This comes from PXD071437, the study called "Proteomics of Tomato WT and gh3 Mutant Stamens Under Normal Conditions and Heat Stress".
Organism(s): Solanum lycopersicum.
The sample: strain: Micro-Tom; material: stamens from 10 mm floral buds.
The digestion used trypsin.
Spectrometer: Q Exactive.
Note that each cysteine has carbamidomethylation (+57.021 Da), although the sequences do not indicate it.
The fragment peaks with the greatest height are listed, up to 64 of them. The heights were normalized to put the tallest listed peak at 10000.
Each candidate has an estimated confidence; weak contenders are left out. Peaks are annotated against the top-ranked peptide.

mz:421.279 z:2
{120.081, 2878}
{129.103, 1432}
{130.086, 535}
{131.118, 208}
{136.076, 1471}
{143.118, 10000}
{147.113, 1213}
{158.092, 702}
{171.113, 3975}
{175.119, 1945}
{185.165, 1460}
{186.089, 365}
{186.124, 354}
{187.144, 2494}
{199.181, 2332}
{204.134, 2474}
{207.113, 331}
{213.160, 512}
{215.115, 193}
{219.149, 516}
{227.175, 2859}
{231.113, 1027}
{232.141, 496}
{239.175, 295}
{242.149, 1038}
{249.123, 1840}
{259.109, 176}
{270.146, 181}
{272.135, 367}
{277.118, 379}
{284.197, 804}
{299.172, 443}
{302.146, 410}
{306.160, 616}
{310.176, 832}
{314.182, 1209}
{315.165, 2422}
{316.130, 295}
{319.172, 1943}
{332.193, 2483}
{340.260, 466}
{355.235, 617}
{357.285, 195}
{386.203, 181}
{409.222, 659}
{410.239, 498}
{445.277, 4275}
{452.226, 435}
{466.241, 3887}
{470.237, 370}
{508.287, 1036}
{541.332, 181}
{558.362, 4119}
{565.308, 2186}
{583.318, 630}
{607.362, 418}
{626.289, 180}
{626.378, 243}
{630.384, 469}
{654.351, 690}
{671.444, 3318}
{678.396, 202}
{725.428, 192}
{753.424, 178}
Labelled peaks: 147.113 -> y1 +K | 204.134 -> y2 +G | 332.193 -> y3 +Q | 445.277 -> y4 +L | 558.362 -> y5 +L | 671.444 -> y6 +I | 171.113 -> b2 +AV | 284.197 -> b3 +I | 129.103 -> y1-H2O | 130.086 -> y1-NH3 | 186.124 -> y2-H2O | 314.182 -> y3-H2O | 315.165 -> y3-NH3 | 541.332 -> y5-NH3 | 143.118 -> a2 | 158.092 -> internal-QG-CO | 185.165 -> internal-VI-CO | 186.089 -> internal-QG | 199.181 -> internal-IL-CO | 213.160 -> internal-VI | 227.175 -> internal-IL | 242.149 -> internal-LQ | 299.172 -> internal-LQG | 340.260 -> internal-ILL | 355.235 -> internal-LLQ
Best hit: AVILLQGK (tentative, 50%) / AVLLLQGK (tentative, 50%)
The sequence fits with Ile and with Leu.
Precursor neutral mass: 840.543 Da